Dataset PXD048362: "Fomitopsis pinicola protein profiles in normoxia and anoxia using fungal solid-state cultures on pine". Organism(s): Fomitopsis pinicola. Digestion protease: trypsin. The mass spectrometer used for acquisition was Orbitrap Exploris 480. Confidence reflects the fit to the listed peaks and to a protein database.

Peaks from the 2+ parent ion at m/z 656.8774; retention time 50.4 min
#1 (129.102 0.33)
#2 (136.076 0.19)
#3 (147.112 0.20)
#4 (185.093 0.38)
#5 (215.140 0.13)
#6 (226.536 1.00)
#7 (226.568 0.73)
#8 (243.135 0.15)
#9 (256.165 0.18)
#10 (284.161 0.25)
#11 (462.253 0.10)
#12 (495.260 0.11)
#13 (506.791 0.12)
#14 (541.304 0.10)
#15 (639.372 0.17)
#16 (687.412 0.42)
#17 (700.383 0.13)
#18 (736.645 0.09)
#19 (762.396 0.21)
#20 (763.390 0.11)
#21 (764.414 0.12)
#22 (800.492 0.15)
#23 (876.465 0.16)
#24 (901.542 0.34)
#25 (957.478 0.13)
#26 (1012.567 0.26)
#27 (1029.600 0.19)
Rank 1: [+42.0106]-AAVQTLPKDLSK
Probability correct: 0.99
Competing matches: none in contention
Modifications: acetylation on the N-terminus
Precursor mass error: +0.3 ppm
Share of listed intensity explained: 50%
Bonds covered: 7 of 11
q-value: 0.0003
Residues whose order the peaks leave open: A1-A2, P7-K8, D9-S11
Identified fragments:
#1 (129.102 0.33) y1-H2O
#2 (136.076 0.19) ?
#3 (147.112 0.20) y1
#4 (185.093 0.38) b2
#5 (215.140 0.13) internal-TL
#6 (226.536 1.00) ?
#7 (226.568 0.73) ?
#8 (243.135 0.15) ?
#9 (256.165 0.18) a3
#10 (284.161 0.25) b3
#11 (462.253 0.10) y4
#12 (495.260 0.11) b5-H2O
#13 (506.791 0.12) y9-NH3^2+
#14 (541.304 0.10) internal-PKDLS
#15 (639.372 0.17) ?
#16 (687.412 0.42) y6
#17 (700.383 0.13) ?
#18 (736.645 0.09) ?
#19 (762.396 0.21) ?
#20 (763.390 0.11) ?
#21 (764.414 0.12) ?
#22 (800.492 0.15) y7
#23 (876.465 0.16) ?
#24 (901.542 0.34) y8
#25 (957.478 0.13) ?
#26 (1012.567 0.26) y9-NH3
#27 (1029.600 0.19) y9